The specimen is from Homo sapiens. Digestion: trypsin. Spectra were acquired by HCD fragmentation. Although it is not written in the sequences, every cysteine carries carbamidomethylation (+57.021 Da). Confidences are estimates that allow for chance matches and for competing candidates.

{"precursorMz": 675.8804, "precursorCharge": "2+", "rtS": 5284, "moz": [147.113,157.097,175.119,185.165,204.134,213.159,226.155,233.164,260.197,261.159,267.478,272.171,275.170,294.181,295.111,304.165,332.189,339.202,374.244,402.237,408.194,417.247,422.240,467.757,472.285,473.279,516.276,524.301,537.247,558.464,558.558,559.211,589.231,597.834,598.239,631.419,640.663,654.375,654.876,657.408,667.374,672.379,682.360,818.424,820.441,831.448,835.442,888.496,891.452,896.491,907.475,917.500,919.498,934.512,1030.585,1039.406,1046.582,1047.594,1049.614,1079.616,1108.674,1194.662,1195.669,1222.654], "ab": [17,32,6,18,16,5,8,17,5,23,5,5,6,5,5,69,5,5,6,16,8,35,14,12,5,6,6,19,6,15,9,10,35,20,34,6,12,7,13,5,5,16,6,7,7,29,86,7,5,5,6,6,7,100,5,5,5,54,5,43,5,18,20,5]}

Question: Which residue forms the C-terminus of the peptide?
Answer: It is lysine (K).

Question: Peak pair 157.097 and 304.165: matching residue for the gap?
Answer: Gap: 147.068 | Match: phenylalanine (F) | Residue mass: 147.068

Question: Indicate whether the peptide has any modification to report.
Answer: Yes, record carbamylation on the N-terminus.

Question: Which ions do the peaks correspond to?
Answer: 147.113 -> y1 +K, 204.134 -> y2 +G, 516.276 -> y5 +PNT, 672.379 -> y6 +R, 835.442 -> y7 +Y, 934.512 -> y8 +V, 467.757 -> y8++, 1047.594 -> y9 +L, 524.301 -> y9++, 1194.662 -> y10 +F, 597.834 -> y10++, 157.097 -> b1 +(+43.01)-L, 304.165 -> b2 +F, 417.247 -> b3 +L, 1046.582 -> b8, 185.165 -> int. LV-CO, 213.159 -> int. LV, 233.164 -> int. FL-CO, 261.159 -> int. FL, 1195.669 -> y10 13C

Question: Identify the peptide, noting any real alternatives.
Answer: (+43.01)-LFLVYRPNTGK
Confidence: 99%

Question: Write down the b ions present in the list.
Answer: b1, b2, b3 and b8.

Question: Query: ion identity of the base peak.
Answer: m/z 934.512, ion y8, the last 8 residues (VYRPNTGK), charge 1+.

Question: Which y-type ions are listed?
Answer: y1, y2, y5, y6, y7, y8, y9 and y10.